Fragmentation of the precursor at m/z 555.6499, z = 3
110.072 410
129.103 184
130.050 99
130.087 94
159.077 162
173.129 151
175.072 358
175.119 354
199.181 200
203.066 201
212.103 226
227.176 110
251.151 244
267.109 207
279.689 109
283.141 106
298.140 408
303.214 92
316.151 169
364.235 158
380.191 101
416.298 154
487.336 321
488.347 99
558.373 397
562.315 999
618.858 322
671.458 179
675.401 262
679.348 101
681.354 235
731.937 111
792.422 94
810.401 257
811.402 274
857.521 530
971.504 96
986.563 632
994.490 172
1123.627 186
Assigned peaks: y1 +R at 175.119 | y2 +K at 303.214 | y3 +L at 416.298 | y4 +A at 487.336 | y5 +A at 558.373 | y5++ at 279.689 | y6 +L at 671.458 | y8 +GE at 857.521 | y9 +E at 986.563 | y10 +H at 1123.627 | y10++ at 562.315 | y11++ +I at 618.858 | y12++ +I at 675.401 | y13++ +I at 731.937 | b2 +DS at 203.066 | b3 +I at 316.151 | b9 at 994.490 | b3-H2O at 298.140 | a2 at 175.072 | internal II-CO at 199.181 | internal II at 227.176 | internal IH at 251.151 | internal HE at 267.109 | internal IIH at 364.235 | internal IHE at 380.191 | imm(H) at 110.072
Matches:
1. DSIIIHEGELAALKR, probability 99%
Modified residues: none; Explained intensity: 77%; Bonds covered: 12 of 14; Taxon: Clostridioides difficile; Residues whose order the peaks leave open: D1-S2, G8-E9

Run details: Organism: Clostridioides difficile 630. Experimental condition: strain: 630; material: spores; extract: total spore proteins, urea 8 M. Proteolysis: trypsin. These are HCD spectra acquired on Q Exactive HF.